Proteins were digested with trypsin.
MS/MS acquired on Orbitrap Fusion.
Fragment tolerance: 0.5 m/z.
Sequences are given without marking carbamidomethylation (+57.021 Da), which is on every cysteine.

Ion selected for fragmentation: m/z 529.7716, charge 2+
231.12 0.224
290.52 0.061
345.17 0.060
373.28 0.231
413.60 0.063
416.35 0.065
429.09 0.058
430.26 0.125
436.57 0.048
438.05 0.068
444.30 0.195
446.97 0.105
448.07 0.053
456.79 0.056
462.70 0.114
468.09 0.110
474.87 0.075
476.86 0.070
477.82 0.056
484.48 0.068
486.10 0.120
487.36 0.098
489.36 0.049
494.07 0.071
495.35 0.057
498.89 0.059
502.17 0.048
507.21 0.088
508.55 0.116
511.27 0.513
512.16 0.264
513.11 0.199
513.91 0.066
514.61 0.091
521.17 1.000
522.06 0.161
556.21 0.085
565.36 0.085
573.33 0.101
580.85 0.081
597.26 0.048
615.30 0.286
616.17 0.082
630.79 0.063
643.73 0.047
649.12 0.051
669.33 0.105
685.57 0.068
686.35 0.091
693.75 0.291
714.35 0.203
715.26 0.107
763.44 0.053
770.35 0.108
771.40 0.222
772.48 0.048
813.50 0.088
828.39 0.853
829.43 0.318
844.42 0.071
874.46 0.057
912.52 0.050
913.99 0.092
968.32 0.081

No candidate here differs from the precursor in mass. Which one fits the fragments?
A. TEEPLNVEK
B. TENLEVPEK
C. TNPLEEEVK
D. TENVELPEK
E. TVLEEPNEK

Result: D, TENVELPEK. Count the b and y ions that match: 5 for A, 7 for B, 3 for C, 11 for D and 5 for E.

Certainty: 99%
Peak assignments: 373.28 [y3], 486.10 [y4], 615.30 [y5], 714.35 [y6], 828.39 [y7], 231.12 [b2], 345.17 [b3], 444.30 [b4], 573.33 [b5], 686.35 [b6], 912.52 [b8], 597.26 [y5-H2O], 556.21 [b5-NH3], 669.33 [b6-NH3], 521.17 [p-H2O++], 616.17 [y5 isotope], 715.26 [y6 isotope], 829.43 [y7 isotope]